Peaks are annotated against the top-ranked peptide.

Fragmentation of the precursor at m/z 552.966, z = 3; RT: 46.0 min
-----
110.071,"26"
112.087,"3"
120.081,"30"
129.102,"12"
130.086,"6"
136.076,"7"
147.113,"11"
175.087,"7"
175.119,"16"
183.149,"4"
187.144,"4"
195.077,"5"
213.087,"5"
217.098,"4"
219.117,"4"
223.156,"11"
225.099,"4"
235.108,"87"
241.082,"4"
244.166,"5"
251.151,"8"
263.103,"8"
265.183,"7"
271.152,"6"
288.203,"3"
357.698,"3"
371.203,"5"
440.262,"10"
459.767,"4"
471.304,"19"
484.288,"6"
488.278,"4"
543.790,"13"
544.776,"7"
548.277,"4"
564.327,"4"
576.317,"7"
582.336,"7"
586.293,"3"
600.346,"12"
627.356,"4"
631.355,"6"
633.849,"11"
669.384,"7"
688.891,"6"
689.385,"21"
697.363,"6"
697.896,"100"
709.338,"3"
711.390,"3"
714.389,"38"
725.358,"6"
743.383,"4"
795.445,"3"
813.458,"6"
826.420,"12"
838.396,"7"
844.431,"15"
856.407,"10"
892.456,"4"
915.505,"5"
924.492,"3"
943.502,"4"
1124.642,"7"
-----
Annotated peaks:
m/z 697.90: y13^2
m/z 235.11: a2
m/z 714.39: y6
m/z 120.08: F immonium
m/z 689.39: y13-NH3^2
m/z 471.30: y4
m/z 844.43: b8
m/z 129.10: y1-H2O
m/z 600.35: y5
m/z 826.42: b8-H2O
m/z 147.11: y1
m/z 263.10: b2
m/z 582.34: y5-H2O
m/z 1124.64: y10
m/z 669.38: y12^2
m/z 813.46: y7
m/z 271.15: GGR internal
m/z 697.36: y6-NH3
m/z 688.89: y13-H2O^2
m/z 130.09: y1-NH3
m/z 244.17: y2
m/z 915.51: a9
m/z 943.50: b9
m/z 743.38: b7
m/z 112.09: R-NH3 immonium
m/z 357.70: y6^2
m/z 795.45: y7-H2O
Shortlist:
* DFGGRPLTVNEARPK (prob. 99%)
Matched intensity: 65%
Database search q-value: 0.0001
Precursor neutral mass: 1655.876 Da
Residues whose order the peaks leave open: D1-F2, G4-R5, P6-L7, A12-R13

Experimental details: enzyme=trypsin. Instrument: Orbitrap Exploris 480, HCD.